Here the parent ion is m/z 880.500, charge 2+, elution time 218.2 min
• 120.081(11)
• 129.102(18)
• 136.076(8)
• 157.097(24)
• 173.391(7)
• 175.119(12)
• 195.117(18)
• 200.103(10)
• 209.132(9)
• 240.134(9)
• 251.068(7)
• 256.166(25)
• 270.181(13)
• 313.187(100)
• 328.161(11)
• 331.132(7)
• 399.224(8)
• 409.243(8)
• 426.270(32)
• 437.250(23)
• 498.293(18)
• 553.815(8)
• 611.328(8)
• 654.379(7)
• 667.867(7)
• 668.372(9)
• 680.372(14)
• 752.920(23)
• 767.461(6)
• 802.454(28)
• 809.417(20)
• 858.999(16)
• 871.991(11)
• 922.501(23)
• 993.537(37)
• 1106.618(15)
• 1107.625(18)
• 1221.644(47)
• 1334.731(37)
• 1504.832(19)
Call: [+43.0058]-LVGLLDLALEKDYVR, 0.80; or something else, 0.20
Fragment matches: 129.102 a1 | 136.076 Y immonium | 157.097 b1 | 175.119 y1 | 256.166 b2 | 270.181 int(VGL) | 313.187 b3 | 399.224 int(GLLD) | 426.270 b4 | 437.250 y3 | 553.815 y9 2+ | 611.328 y10 2+ | 654.379 b6 | 667.867 y11 2+ | 668.372 y11 2+ iso1 | 680.372 y5 | 752.920 y13 2+ | 767.461 b7 | 802.454 y14 2+ | 809.417 y6 | 871.991 parent-NH3 2+ | 922.501 y7 | 993.537 y8 | 1106.618 y9 | 1107.625 y9 iso1 | 1221.644 y10 | 1334.731 y11 | 1504.832 y13

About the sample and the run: The sample: organism: human gut microbiota; material: fecal microbes (stool). The proteins underwent trypsin digestion. Instrument: Orbitrap Fusion; fragmentation: HCD.